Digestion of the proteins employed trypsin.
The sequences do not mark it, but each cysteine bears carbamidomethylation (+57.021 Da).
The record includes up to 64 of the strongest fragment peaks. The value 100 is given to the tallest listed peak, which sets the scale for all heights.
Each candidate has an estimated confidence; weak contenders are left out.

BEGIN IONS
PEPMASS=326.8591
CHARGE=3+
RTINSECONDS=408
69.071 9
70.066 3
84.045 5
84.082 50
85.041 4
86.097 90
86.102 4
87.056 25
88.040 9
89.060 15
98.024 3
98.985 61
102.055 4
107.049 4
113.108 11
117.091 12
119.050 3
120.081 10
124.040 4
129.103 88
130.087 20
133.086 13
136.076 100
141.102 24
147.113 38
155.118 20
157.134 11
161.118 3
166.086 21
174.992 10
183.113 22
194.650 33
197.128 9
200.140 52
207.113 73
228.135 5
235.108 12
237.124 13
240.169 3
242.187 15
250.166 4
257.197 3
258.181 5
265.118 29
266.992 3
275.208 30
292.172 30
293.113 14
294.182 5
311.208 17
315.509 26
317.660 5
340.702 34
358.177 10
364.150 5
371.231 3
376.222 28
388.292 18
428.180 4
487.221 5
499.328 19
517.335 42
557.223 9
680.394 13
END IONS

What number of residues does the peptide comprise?
Peptide length = 8 residues.

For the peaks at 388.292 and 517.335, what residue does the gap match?
The residue mass of glutamate (E) is 129.043, which matches the gap of 129.043.

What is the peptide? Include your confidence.
1. NLAYEIKK	very strong

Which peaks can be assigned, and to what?
84.05 → imm. E-H2O
84.08 → imm. K-NH3
86.10 → imm. L/I
87.06 → a1+
102.06 → imm. E
129.10 → y1-H2O+
130.09 → y1-NH3+
136.08 → imm. Y
147.11 → y1+
194.65 → y3++
200.14 → a2+
207.11 → int. AY-CO
228.14 → b2+
235.11 → int. AY
242.19 → int. IK
250.17 → y4-H2O++
257.20 → y2-H2O+
258.18 → y2-NH3+
265.12 → int. YE-CO
275.21 → y2+
293.11 → int. YE
340.70 → y5++
364.15 → int. AYE
371.23 → int. EIK
376.22 → y6++
388.29 → y3+
499.33 → y4-H2O+
517.34 → y4+
680.39 → y5+

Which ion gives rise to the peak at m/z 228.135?
Ion b2+ is the peak at m/z 228.135: the first 2 residues (NL), charge 1+.

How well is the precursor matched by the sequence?
The deviation from the calculated m/z of 326.8588 is +0.9 ppm.

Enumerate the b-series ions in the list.
b2.